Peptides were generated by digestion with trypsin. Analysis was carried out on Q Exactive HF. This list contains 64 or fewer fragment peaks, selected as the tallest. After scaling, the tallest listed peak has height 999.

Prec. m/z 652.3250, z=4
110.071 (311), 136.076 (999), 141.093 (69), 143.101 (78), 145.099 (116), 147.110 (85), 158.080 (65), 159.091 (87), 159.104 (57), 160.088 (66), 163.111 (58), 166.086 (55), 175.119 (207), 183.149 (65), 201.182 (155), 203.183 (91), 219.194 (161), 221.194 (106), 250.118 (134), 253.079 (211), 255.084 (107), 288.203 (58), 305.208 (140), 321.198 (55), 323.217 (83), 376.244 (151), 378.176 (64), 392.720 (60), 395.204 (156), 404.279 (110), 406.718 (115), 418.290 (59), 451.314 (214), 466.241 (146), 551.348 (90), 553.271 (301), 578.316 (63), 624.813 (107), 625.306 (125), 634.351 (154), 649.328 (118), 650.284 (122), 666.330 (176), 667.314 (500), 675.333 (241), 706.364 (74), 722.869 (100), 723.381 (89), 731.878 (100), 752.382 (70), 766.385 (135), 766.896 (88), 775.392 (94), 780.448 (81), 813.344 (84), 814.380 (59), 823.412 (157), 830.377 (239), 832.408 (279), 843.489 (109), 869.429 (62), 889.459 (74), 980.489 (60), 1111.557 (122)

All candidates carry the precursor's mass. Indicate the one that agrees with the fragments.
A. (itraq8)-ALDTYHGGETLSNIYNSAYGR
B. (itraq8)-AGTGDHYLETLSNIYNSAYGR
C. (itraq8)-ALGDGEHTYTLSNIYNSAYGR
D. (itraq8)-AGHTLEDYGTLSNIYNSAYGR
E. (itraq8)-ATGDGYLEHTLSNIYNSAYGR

Best fit: E
b and y ions that find a matching peak: 12 for A, 13 for B, 12 for C, 12 for D and 15 for E.

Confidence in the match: near certain
Fragment ions: 110.071 imm(H), 136.076 imm(Y), 175.119 y1, 376.244 b1, 378.176 y3-NH3, 395.204 y3, 466.241 y4, 553.271 y5, 624.813 b9++, 650.284 y6-NH3, 666.330 b10-H2O++, 667.314 y6, 675.333 b10++, 706.364 b5, 722.869 b11-H2O++, 731.878 b11++, 766.385 b12-H2O++, 775.392 b12++, 813.344 y7-NH3, 823.412 b13-H2O++, 830.377 y7, 832.408 b13++, 869.429 b6, 1111.557 b8